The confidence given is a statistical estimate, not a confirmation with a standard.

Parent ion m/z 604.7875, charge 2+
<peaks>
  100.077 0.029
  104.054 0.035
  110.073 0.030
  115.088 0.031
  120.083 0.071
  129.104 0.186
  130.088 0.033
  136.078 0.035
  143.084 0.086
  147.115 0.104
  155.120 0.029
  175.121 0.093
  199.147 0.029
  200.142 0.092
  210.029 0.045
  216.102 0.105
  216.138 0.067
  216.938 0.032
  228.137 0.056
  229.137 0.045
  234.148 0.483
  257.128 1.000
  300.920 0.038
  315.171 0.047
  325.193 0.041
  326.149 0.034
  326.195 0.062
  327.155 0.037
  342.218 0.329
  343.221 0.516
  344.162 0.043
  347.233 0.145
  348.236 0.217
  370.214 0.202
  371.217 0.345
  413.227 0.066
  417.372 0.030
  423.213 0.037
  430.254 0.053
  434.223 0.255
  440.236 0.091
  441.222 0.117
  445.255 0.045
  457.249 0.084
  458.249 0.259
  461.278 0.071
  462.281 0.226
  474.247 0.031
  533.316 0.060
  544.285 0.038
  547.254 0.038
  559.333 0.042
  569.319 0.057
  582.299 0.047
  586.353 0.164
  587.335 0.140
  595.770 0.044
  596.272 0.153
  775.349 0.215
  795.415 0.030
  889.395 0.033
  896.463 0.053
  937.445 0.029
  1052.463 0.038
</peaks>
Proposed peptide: RDVTGMDAGMR (0.90)
Chemical formula: C46H81N17O17S2; Mass error: +13.8 ppm; Share of listed intensity explained: 11%; Order taken from the database: D2-D7, A8-M10
Fragment matches:
imm(M) 104.054
y(1) 175.121
y(4) 434.223
precursor-18^2 595.770
precursor-17^2 596.272
b(7) 775.349
y(10) 1052.463

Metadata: Sample details: material: bacterial cells; medium: meat simulation medium; time: exponential growth phase. Protein digestion was performed with trypsin. For these measurements the instrument was Q Exactive HF-X and fragmentation was done by HCD.